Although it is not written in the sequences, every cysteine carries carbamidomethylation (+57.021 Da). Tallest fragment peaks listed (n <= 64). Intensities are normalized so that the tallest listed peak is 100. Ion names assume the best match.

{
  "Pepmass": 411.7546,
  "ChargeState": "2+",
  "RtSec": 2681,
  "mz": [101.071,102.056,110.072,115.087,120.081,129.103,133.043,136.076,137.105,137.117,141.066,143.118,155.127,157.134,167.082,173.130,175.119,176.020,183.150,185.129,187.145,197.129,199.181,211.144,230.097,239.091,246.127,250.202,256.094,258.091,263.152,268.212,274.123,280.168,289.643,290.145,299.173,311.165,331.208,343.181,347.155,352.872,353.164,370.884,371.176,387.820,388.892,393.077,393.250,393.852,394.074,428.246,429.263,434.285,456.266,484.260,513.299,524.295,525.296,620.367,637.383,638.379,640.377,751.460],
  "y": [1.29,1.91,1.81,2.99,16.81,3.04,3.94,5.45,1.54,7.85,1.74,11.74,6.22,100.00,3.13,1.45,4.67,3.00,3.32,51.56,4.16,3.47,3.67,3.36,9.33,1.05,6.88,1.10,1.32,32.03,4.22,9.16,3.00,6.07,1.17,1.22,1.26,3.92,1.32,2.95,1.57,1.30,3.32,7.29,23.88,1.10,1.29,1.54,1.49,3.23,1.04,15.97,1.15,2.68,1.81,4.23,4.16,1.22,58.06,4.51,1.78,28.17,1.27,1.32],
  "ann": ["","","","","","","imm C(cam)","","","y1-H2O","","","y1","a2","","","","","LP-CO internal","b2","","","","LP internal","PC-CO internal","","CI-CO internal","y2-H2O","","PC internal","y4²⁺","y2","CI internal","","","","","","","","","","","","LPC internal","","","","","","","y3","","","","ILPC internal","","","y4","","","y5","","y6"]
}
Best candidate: AILPCIK(+8.01)
P(correct): 50%
Other contenders: AIIPCIK(+8.01) (prob. 50%)
I/L variants: identical fragment masses.

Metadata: Recorded for this sample: organism: Homo sapiens; hepatitis C virus; strain: Huh7.5; material: cell lysate streptavidin pull-down; extract: biotinylated proteins, streptavidin enrichment, in-gel trypsin digest. Protease used: trypsin. Acquired on Q Exactive with HCD.